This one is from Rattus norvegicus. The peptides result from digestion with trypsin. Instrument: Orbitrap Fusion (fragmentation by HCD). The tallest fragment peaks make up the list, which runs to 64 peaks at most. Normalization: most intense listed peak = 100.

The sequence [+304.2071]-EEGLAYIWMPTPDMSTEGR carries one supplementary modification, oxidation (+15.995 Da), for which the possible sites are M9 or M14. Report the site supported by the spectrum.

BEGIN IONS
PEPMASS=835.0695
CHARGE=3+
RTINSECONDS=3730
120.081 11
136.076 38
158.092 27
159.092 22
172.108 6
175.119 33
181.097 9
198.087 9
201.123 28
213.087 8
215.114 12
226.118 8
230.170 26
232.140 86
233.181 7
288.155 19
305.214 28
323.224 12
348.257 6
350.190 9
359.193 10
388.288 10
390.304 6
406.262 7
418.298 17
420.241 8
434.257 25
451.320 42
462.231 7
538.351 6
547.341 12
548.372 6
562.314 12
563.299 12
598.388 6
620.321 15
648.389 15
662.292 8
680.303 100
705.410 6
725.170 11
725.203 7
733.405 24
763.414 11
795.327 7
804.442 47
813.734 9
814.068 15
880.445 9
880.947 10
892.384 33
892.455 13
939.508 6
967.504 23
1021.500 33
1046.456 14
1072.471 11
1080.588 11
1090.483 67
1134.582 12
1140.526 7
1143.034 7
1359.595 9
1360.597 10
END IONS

Ion(s) y6+ at 680.303, y8+ at 892.384 and y10+ at 1090.483: match for M9, no match for M14. Modified at M9: [+304.2071]-EEGLAYIWM[+15.9949]PTPDMSTEGR.

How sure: 0.90
Marked peaks: 136.076 Imm-Y; 158.092 y1-NH3+; 159.092 Imm-W; 175.119 y1+; 181.097 y3++; 213.087 internal PD; 215.114 y2-NH3+; 232.140 y2+; 305.214 intact tag; 406.262 a1+; 434.257 b1+; 462.231 y4+; 563.299 b2+; 620.321 b3+; 662.292 y6-H2O+; 680.303 y6+; 705.410 a4+; 733.405 b4+; 795.327 y7+; 804.442 b5+; 813.734 prec-CH4SO+++; 814.068 prec-CH4SO+++ M+1; 892.384 y8+; 939.508 a6+; 967.504 b6+; 1072.471 y10-H2O+; 1080.588 b7+; 1090.483 y10+; 1359.595 y12-CH4SO+; 1360.597 y12-CH4SO+ M+1